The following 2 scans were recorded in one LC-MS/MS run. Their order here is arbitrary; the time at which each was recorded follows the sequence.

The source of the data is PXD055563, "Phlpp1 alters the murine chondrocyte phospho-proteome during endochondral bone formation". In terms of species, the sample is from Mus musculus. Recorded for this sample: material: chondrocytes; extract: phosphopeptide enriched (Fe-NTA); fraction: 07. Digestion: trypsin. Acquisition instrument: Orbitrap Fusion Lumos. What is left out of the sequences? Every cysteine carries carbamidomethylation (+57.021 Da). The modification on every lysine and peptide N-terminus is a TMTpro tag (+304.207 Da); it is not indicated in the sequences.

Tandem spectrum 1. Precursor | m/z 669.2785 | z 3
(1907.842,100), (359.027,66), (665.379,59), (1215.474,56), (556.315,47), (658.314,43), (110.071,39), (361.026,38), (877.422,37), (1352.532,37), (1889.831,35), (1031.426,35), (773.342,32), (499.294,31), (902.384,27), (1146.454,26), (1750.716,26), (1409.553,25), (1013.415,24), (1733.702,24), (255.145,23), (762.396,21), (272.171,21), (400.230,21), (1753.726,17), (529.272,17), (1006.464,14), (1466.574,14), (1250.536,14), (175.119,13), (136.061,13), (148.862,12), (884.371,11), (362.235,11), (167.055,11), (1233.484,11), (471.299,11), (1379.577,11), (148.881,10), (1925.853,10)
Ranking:
1. GHGHS[+79.9663]DEEDEEQPR, 0.99
Peak labels: H immonium 110.071, y1+ 175.119, y2-NH3+ 255.145, y2+ 272.171, b1+ 362.235, y3+ 400.230, a2+ 471.299, b2+ 499.294, y4+ 529.272, b3+ 556.315, y5+ 658.314, b5-H3PO4+ 762.396, y6+ 773.342, b6-H3PO4+ 877.422, y7-H2O+ 884.371, y7+ 902.384, b7-H3PO4+ 1006.464, y8-H2O+ 1013.415, y8+ 1031.426, y9+ 1146.454, b8-H2O+ 1215.474, b8+ 1233.484, b9-H3PO4+ 1250.536, y11-H3PO4+ 1352.532, b10-H3PO4+ 1379.577, y12-H3PO4+ 1409.553
Retention time: 16.7 min

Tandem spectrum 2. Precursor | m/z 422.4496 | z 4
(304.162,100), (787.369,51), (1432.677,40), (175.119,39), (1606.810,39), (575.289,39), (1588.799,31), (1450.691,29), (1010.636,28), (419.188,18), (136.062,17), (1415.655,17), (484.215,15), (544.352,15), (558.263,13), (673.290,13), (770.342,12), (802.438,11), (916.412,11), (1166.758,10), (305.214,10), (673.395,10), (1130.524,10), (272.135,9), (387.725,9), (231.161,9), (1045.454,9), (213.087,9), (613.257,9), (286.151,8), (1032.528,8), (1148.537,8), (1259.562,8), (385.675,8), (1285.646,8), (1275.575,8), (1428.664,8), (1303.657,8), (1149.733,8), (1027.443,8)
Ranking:
1. RT[+79.9663]EEPDRDER, 0.99
Peak labels: y1+ 175.119, internal PD 213.087, b1++ 231.161, internal DR 272.135, y2-H2O+ 286.151, y2+ 304.162, intact tag 305.214, y6-NH3++ 385.675, y3+ 419.188, internal PDRD 484.215, b2-H3PO4+ 544.352, y4-NH3+ 558.263, y4+ 575.289, internal PDRDE 613.257, y5-NH3+ 673.290, b3-H3PO4+ 673.395, y6-NH3+ 770.342, y6+ 787.369, b4-H3PO4+ 802.438, y7+ 916.412, y8-H2O+ 1027.443, y8+ 1045.454, b8-H3PO4+ 1285.646
Retention time: 17.9 min